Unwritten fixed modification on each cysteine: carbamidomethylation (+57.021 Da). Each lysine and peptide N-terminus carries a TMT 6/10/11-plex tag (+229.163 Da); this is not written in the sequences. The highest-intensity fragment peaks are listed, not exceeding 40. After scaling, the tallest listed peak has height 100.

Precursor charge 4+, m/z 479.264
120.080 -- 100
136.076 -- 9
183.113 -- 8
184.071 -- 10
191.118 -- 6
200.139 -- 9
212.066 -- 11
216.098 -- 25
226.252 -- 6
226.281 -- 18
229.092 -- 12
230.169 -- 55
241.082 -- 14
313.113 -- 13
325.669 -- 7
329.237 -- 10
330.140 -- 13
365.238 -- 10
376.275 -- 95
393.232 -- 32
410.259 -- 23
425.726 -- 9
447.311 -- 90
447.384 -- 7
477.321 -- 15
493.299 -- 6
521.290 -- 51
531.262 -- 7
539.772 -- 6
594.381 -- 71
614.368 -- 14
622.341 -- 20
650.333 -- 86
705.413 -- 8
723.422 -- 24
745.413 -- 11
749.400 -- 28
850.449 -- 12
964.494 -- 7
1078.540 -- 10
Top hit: YQEVTNNLEFAK
Est. probability: 0.99
Mods: only the fixed ones | Chemical formula: C81[13C]8H138N18[15N]2O26 | Matched intensity: 79% | Bonds covered: 11 of 11 | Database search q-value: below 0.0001 | Neutral mass: 1913.027 Da
Assigned peaks:
120.080 imm. F
136.076 imm. Y
216.098 int(TN)
229.092 int(NN)
230.169 tag ion
330.140 int(TNN)
365.238 a1
376.275 y1
393.232 b1
447.311 y2
493.299 a2
521.290 b2
594.381 y3
622.341 a3
650.333 b3
705.413 y4-H2O
723.422 y4
749.400 b4
850.449 b5
964.494 b6
1078.540 b7

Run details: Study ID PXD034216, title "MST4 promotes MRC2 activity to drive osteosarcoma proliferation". The sample was obtained from Homo sapiens. Sample details: strain: SaOS-2; material: osteosarcoma cells; tmt mix: MST4 overexpression and empty vector control, three replicates each. Proteins were subjected to digestion with trypsin. Acquisition details: instrument Orbitrap Fusion, fragmentation HCD.